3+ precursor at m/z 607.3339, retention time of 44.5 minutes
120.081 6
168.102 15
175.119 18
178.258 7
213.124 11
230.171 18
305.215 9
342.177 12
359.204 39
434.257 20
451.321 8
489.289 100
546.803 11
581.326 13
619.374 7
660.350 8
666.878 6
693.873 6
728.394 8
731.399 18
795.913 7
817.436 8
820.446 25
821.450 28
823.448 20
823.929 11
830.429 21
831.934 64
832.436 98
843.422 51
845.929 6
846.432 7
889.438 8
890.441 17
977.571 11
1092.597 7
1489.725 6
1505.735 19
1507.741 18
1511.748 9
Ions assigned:
175.119 → y1+ +R
359.204 → y3+ +PS
977.571 → y6+ +GK[TMTpro]E
489.289 → y6++
1092.597 → y7+ +N[Deamidated]
546.803 → y7++
693.873 → y9++ +FF
434.257 → b1+ +[TMTpro]-E
581.326 → b2+ +F
728.394 → b3+ +F
843.422 → b4+ +N[Deamidated]
666.878 → b6++ +GK[TMTpro]
731.399 → b7++ +E
823.448 → b9++ +PS
342.177 → y3-NH3+
619.374 → int GK[TMTpro]E
120.081 → imm(F)
305.215 → whole tag
Possible sequences: {"[TMTpro]-EFFN[Deamidated]GK[TMTpro]EPSR": "firm, 99%"}
Monoisotopic mass: 1818.9761 Da | Precursor mass error: +2.0 ppm | Source protein: Endoplasmic reticulum chaperone BiP (Hspa5, P20029) | Species: Mus musculus | Neutral mass: 1818.980 Da

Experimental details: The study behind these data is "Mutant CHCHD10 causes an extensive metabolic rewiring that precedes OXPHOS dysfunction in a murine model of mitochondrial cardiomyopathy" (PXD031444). Sample organism: Mus musculus. The sample was digested using trypsin. Tandem mass spectra were obtained on Orbitrap Fusion Lumos by means of HCD fragmentation.